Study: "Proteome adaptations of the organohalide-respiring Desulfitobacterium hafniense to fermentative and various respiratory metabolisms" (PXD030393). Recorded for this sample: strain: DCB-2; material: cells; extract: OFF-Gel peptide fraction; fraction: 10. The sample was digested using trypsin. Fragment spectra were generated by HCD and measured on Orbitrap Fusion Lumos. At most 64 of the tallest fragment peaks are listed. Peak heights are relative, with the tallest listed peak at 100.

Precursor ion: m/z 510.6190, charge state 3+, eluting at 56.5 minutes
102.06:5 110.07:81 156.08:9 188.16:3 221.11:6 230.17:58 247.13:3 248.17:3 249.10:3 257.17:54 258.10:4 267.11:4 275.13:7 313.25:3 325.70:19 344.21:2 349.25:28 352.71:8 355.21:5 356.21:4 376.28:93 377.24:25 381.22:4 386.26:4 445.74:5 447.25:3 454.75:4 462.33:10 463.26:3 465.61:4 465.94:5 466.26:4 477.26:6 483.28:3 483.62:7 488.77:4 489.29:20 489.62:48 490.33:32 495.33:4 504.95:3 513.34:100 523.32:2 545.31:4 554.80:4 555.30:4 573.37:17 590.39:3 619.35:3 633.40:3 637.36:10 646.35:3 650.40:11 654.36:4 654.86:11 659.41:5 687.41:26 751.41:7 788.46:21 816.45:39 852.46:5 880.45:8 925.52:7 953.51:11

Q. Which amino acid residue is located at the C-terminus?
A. Lysine [K].

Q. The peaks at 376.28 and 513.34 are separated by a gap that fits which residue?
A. The residue matching the gap of 137.06 is histidine (H), residue mass 137.06.

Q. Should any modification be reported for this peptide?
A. Yes, it is modified: a TMT 6/10/11-plex tag on the N-terminus, oxidation on M3 and a TMT 6/10/11-plex tag on K8.

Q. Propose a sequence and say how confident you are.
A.
1. (tmt)-FLM(ox)NEHHK(tmt), probability 0.99

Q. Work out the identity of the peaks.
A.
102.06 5 E immonium
110.07 81 H immonium
156.08 9 ?
188.16 3 ?
221.11 6 ?
230.17 58 cleaved tag
247.13 3 HH-CO internal
248.17 3 ?
249.10 3 EH-H2O internal
257.17 54 y2²⁺
258.10 4 ?
267.11 4 EH internal
275.13 7 HH internal
313.25 3 ?
325.70 19 y3²⁺
344.21 2 ?
349.25 28 a1
352.71 8 ?
355.21 5 ?
356.21 4 ?
376.28 93 y1
377.24 25 b1
381.22 4 y4-H2O²⁺
386.26 4 ?
445.74 5 ?
447.25 3 y5²⁺
454.75 4 ?
462.33 10 a2
463.26 3 ?
465.61 4 ?
465.94 5 ?
466.26 4 ?
477.26 6 ?
483.28 3 ?
483.62 7 ?
488.77 4 ?
489.29 20 p-CH4SO³⁺
489.62 48 ?
490.33 32 b2
495.33 4 y2-H2O
504.95 3 ?
513.34 100 y2
523.32 2 ?
545.31 4 ?
554.80 4 ?
555.30 4 ?
573.37 17 b3-CH4SO
590.39 3 ?
619.35 3 ?
633.40 3 ?
637.36 10 b3
646.35 3 ?
650.40 11 y3
654.36 4 ?
654.86 11 ?
659.41 5 ?
687.41 26 b4-CH4SO
751.41 7 b4
788.46 21 ?
816.45 39 b5-CH4SO
852.46 5 a5
880.45 8 b5
925.52 7 ?
953.51 11 b6-CH4SO

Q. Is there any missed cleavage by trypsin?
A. None.

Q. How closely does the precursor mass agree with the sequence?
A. We calculate m/z 510.6148, so the error is +8.2 ppm.